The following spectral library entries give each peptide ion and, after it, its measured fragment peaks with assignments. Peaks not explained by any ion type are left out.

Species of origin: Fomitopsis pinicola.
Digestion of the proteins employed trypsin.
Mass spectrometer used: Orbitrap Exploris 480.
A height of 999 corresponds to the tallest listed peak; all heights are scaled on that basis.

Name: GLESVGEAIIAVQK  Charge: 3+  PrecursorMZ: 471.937
129.102; 236 y1-H2O+
143.118; 999 a2+
147.113; 252 y1+
171.113; 339 b2+
374.241; 266 y3+
445.276; 508 y4+
558.360; 455 y5+
671.441; 194 y6+
742.486; 147 y7+
Match confidence: 0.99